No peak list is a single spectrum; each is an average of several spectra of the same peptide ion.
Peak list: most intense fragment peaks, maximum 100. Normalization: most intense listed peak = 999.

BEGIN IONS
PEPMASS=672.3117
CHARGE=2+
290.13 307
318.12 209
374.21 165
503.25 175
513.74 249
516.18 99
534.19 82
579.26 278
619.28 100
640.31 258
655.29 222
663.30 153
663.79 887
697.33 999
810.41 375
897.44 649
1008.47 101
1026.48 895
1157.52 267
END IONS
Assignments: a2 = 290.13, b2 = 318.12, y3 = 374.21, y4 = 503.25, y9++ = 513.74, b4-H2O = 516.18, b4 = 534.19, y10++ = 579.26, y5 = 640.31, p-H2O++ = 663.30, p-NH3++ = 663.79, y6 = 697.33, y7 = 810.41, y8 = 897.44, y9-H2O = 1008.47, y9 = 1026.48, y10 = 1157.52
Best hit: WMESLGHEAQR
Confidence: 0.99
Modified residues: none | Chemical formula: C57H86N18O18S | Share of listed intensity explained: 95% | Bonds covered: 8 of 10

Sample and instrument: The sample material stems from Zea mays. The fragments were produced by CID.